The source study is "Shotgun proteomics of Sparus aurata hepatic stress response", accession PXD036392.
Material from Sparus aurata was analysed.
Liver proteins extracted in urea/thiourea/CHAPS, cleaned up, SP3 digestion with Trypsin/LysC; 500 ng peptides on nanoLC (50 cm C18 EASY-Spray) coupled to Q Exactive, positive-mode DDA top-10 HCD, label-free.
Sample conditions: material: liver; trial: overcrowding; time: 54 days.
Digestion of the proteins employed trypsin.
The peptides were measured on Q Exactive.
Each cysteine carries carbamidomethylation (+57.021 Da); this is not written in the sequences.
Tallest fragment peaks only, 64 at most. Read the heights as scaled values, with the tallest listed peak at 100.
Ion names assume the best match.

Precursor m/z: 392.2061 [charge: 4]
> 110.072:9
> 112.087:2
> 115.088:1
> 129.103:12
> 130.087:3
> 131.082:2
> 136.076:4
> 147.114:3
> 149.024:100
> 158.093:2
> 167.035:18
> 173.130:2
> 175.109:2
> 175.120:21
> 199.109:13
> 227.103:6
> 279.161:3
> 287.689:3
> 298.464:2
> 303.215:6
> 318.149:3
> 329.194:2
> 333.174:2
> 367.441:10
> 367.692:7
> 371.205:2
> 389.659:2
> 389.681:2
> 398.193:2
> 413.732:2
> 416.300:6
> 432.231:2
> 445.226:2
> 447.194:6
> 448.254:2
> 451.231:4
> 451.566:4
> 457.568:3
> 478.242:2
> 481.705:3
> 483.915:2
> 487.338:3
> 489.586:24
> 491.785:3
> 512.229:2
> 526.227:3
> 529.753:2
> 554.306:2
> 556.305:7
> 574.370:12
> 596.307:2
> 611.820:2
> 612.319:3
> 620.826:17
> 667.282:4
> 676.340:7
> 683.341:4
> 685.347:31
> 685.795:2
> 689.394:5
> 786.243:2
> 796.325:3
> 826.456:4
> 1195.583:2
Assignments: {"110.072": "immonium H", "112.087": "immonium R-NH3", "158.093": "y1-NH3", "175.120": "y1", "287.689": "y5 2+", "303.215": "y2", "367.441": "y12 4+", "367.692": "y12 4+ iso1", "371.205": "y9 3+", "413.732": "y7 2+", "416.300": "y3", "487.338": "y4", "489.586": "y12 3+", "491.785": "y8 2+", "556.305": "y9 2+", "574.370": "y5", "611.820": "y10-H2O 2+", "612.319": "y10-NH3 2+", "620.826": "y10 2+", "676.340": "y11-H2O 2+", "685.347": "y11 2+", "689.394": "y6", "826.456": "y7"}
Peptide candidates:
- VPEEERHDSALKR (almost certain, 99%)
Calculated mass: 1564.7958 Da
Mass error: -0.3 ppm
Intensity explained: 44%
Observed mass: 1564.795 Da
Order not shown by the fragments: none